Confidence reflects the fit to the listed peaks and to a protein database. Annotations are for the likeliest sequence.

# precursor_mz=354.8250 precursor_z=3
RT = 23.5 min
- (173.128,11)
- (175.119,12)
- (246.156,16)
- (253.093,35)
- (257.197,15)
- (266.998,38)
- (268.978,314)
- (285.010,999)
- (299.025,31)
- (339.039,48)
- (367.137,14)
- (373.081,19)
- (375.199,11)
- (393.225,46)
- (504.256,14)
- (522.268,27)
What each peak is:
| m/z | ion |
|---|---|
| 393.23 | y3 +ARF |
| 522.27 | y4 +E |
| 253.09 | b2 +DH |
| 367.14 | b3 +N |
| 504.26 | y4-H2O |
Plausible peptides:
* DHNSSEARF (0.90)
PTMs: none
Formula: C43H63N15O17
Monoisotopic mass: 1061.4526 Da
Precursor error: +0.5 ppm
Matched intensity: 8%
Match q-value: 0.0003
From protein: Zinc finger protein 280D (ZNF280D, Q6N043)
Position in protein: 868-876

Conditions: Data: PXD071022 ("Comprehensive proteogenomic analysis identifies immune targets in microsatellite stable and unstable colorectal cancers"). Source species: Homo sapiens. Experimental condition: material: primary tumor tissue (colon); clinical group: colorectal adenocarcinoma; extract: HLA class I peptides (W6/32 immunoprecipitation). Enzyme: none (no digestion step). Measured on Orbitrap Ascend.